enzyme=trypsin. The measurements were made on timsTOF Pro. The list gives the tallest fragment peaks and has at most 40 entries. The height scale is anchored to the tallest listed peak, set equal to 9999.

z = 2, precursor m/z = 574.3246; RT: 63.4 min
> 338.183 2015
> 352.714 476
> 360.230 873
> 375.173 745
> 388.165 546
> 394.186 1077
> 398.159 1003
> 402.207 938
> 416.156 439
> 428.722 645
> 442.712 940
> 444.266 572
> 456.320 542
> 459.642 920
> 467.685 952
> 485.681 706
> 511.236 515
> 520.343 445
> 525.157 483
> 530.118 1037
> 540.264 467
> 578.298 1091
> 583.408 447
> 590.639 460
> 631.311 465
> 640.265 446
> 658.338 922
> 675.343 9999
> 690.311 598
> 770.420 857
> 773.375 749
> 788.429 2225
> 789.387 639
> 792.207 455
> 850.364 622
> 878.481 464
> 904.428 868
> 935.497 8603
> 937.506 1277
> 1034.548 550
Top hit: LVFLPGC[Carbamidomethyl]TLK, highly likely, 90%
Mods: carbamidomethylation on C7
Calculated monoisotopic mass: 1146.6471 Da
Intensity explained: 54%
Backbone bonds with an ion: 4 of 9
Residues the ladder does not order: L1-V2, G6-K10
Interpreted peaks:
338.183 y6++
360.230 b3
416.156 int. PGC[Carbamidomethyl]T
578.298 y5
675.343 y6
770.420 y7-H2O
788.429 y7
935.497 y8